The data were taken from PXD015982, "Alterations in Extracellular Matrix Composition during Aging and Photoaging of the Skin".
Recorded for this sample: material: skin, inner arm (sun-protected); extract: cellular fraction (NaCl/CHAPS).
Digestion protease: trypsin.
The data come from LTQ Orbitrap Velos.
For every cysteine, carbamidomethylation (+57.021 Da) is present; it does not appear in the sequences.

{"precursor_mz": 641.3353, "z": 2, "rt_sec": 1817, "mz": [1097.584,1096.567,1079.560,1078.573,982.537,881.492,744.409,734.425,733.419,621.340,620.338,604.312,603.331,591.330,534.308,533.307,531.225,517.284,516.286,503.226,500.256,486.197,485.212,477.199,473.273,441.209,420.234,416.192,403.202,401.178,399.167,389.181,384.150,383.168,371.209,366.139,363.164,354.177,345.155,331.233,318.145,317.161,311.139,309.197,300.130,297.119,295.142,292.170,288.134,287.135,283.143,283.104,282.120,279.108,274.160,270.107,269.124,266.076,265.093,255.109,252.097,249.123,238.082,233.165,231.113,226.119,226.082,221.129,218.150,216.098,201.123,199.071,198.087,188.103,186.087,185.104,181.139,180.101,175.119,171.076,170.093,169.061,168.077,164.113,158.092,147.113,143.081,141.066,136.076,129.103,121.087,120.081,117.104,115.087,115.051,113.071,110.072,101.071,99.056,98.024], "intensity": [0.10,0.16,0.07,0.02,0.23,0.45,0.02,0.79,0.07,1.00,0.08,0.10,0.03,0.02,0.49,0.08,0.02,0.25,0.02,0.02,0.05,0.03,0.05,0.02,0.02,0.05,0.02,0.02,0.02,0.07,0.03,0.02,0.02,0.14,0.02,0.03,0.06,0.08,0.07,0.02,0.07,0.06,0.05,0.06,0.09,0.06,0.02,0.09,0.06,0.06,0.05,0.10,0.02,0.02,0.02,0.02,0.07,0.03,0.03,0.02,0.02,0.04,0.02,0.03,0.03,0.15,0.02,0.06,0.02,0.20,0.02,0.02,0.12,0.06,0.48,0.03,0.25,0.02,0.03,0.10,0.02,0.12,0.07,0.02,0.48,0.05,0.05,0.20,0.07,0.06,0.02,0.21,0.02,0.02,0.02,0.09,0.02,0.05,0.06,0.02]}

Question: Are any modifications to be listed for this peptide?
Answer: Yes, the peptide is modified: a heavy SILAC label on R11.

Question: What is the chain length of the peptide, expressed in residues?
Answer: Peptide length = 11 residues.

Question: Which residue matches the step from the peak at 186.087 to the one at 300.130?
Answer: With a residue mass of 114.043, asparagine (N) matches the gap of 114.043.

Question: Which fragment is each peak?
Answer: 181.139 [y1], 309.197 [y2], 534.308 [y4], 621.340 [y5], 734.425 [y6], 881.492 [y7], 982.537 [y8], 186.087 [b2], 300.130 [b3], 401.178 [b4], 164.113 [y1-NH3], 292.170 [y2-NH3], 420.234 [y3-NH3], 517.284 [y4-NH3], 603.331 [y5-H2O], 604.312 [y5-NH3], 1078.573 [y9-H2O], 1079.560 [y9-NH3], 168.077 [b2-H2O], 169.061 [b2-NH3], 282.120 [b3-H2O], 283.104 [b3-NH3], 383.168 [b4-H2O], 384.150 [b4-NH3], 531.225 [b5-NH3], 158.092 [a2], 188.103 [internal NT-CO], 198.087 [internal NT-H2O], 201.123 [internal IS], 216.098 [internal NT], 221.129 [internal TF-CO], 226.119 [internal PQ], 231.113 [internal TF-H2O], 249.123 [internal TF], 269.124 [internal ANT-H2O], 287.135 [internal ANT], 345.155 [internal NTF-H2O], 354.177 [internal PQQ], 363.164 [internal NTF], 441.209 [internal SPQQ], 101.071 [Q immonium], 120.081 [F immonium]

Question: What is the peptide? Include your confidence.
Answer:
1. NANTFISPQQR(+6) [secure, 99%]

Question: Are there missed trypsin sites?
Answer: None were missed.

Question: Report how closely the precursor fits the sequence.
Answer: Theoretical m/z 641.3357; mass error -0.6 ppm.

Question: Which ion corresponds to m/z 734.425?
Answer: m/z 734.425: y6, the last 6 residues (ISPQQR), charge 1+.

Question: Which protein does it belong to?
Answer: Matrix Gla protein (MGP, P08493), residues 39 to 49.